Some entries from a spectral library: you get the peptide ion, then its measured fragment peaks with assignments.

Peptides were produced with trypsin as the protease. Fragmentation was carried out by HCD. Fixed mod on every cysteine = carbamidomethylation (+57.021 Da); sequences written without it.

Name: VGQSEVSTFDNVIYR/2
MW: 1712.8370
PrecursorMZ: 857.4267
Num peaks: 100
120.081 2 Imm-F
123.840 4
123.950 2
129.066 3
136.076 2 Imm-Y
147.113 2
157.098 8 b2
169.061 4
171.076 3 int(ST-18)
174.124 7
175.119 12 y1
183.113 2
183.149 7
186.087 9 int(GQ)
189.087 2 int(ST)
197.128 2
198.087 4 int(QS-18)
199.071 4 int(SE-18)
211.144 4
214.155 4
215.139 6
216.098 6 int(QS)
217.082 13 int(SE)
243.134 9
255.109 4 int(GQS-18)
256.093 3
257.160 3 a3
258.109 4
270.146 3
273.122 6 int(GQS)
285.156 21 b3
298.140 9 int(SEV-18)
316.151 13 int(SEV)
321.155 3 y2-17
327.130 3 int(QSE-18)
327.165 3
328.115 3
337.150 2
338.183 12 y2
345.140 3 int(QSE)
354.177 5 b4-18
355.164 5 b4-17
357.249 5
367.124 4
371.193 25
372.191 11 b4
374.208 2
381.176 4
384.152 7
385.135 3
399.189 3
402.162 4 int(GQSE)
415.218 2
438.199 5
448.184 2
451.267 14 y3
455.224 3 y7-17^2
456.208 4
465.209 3
466.192 6
473.236 4 a5
483.221 10 b5-18
484.210 4
484.280 3
501.233 9 b5
542.330 4
550.335 4 y4
555.279 3
582.287 2 b6-18
615.822 3
647.354 3 y5-17
657.349 3
664.379 30 y5
689.316 3
770.377 3
770.876 4
779.405 16 y6
786.391 2
840.421 2
874.394 6
917.468 3
926.472 24 y7
1020.500 7
1021.511 7
1027.520 31 y8
1078.539 3
1079.527 3
1096.540 4 y9-18
1114.554 100 y9
1114.804 3
1213.621 56 y10
1213.894 2
1230.635 30
1324.646 3 y11-18
1342.662 18 y11
1343.675 19 y11 iso1
1411.692 3 y12-18
1429.699 32 y12
1614.769 2 y14
1615.742 2
Confidence in the match: confident